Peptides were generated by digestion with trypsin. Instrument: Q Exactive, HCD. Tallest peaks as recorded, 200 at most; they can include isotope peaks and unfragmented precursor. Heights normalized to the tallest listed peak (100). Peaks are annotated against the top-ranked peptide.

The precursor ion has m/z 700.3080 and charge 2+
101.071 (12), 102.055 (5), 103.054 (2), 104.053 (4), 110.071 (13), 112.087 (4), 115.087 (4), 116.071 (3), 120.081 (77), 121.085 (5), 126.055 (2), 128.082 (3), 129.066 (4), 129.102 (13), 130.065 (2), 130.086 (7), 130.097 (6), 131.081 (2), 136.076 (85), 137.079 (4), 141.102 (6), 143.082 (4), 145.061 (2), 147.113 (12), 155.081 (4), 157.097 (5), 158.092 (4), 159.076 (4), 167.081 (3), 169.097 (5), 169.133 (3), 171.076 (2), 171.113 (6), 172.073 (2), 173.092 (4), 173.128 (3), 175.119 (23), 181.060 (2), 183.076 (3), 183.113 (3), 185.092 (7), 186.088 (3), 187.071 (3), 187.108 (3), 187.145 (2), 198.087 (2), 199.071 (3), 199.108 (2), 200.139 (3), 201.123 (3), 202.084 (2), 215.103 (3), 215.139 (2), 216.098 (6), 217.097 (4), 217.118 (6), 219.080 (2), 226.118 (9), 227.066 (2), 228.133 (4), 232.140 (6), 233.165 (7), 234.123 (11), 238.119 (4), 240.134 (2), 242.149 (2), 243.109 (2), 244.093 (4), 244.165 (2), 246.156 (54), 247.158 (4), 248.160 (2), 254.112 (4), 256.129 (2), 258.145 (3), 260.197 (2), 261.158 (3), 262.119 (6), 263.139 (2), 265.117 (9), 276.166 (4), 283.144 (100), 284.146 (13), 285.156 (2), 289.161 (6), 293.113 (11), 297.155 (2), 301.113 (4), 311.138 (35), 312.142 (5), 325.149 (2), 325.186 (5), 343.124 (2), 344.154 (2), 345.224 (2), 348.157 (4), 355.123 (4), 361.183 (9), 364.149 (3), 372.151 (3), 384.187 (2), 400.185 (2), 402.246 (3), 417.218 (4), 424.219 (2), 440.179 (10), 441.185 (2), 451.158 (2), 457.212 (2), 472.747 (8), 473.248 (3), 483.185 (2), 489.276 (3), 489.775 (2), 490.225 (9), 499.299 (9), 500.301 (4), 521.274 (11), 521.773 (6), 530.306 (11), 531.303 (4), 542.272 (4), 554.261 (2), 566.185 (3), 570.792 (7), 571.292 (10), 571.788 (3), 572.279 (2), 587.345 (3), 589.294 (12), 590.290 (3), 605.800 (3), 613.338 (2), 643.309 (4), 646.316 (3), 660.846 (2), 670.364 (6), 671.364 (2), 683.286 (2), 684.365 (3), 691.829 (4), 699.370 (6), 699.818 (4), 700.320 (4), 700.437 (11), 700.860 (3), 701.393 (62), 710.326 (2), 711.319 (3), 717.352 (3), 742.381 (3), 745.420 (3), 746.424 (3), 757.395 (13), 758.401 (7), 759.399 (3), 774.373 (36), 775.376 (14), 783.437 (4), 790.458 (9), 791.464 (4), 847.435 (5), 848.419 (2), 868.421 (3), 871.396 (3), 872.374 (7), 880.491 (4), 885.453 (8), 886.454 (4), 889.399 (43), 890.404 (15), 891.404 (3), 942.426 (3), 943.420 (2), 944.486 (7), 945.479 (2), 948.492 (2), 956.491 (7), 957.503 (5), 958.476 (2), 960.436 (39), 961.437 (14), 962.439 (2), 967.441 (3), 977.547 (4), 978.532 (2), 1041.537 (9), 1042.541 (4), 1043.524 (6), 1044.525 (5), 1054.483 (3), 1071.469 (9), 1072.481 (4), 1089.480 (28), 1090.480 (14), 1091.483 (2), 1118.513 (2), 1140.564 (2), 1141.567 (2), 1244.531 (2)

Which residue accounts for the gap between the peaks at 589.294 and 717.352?
Taking the difference yields 128.058, in agreement with glutamine (Q), residue mass 128.059.

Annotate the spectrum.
[(175.119, "y1 +R"), (246.156, "y2 +A"), (361.183, "y3 +D"), (490.225, "y4 +E"), (589.294, "y5 +V"), (717.352, "y6 +Q"), (774.373, "y7 +G"), (889.399, "y8 +N[Deamidated]"), (960.436, "y9 +A"), (1089.480, "y10 +E"), (311.138, "b2 +FY"), (440.179, "b3 +E"), (158.092, "y1-NH3"), (344.154, "y3-NH3"), (871.396, "y8-H2O"), (872.374, "y8-NH3"), (942.426, "y9-H2O"), (1071.469, "y10-H2O"), (283.144, "a2"), (159.076, "internal-AN[Deamidated]-CO"), (186.088, "internal-GQ"), (187.071, "internal-AN[Deamidated]"), (200.139, "internal-QV-CO"), (228.133, "internal-QV"), (244.093, "internal-AN[Deamidated]G"), (265.117, "internal-YE-CO"), (285.156, "internal-GQV"), (293.113, "internal-YE"), (301.113, "internal-N[Deamidated]GQ"), (364.149, "internal-YEA"), (372.151, "internal-AN[Deamidated]GQ"), (400.185, "internal-N[Deamidated]GQV"), (101.071, "imm(Q)"), (102.055, "imm(E)"), (112.087, "imm(R-NH3)"), (120.081, "imm(F)"), (136.076, "imm(Y)"), (121.085, "imm(F) iso1"), (137.079, "imm(Y) iso1"), (247.158, "y2 iso1"), (284.146, "a2 iso1"), (312.142, "b2 iso1"), (441.185, "b3 iso1"), (775.376, "y7 iso1"), (890.404, "y8 iso1"), (891.404, "y8 iso2"), (961.437, "y9 iso1"), (962.439, "y9 iso2"), (1072.481, "y10-H2O iso1"), (1090.480, "y10 iso1"), (1091.483, "y10 iso2")]

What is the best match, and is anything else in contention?
FYEAN[Deamidated]GQVEDAR
Confidence: very high, 99%
Close rivals: none

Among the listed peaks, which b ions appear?
b2 and b3.

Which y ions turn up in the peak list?
y1, y2, y3, y4, y5, y6, y7, y8, y9 and y10.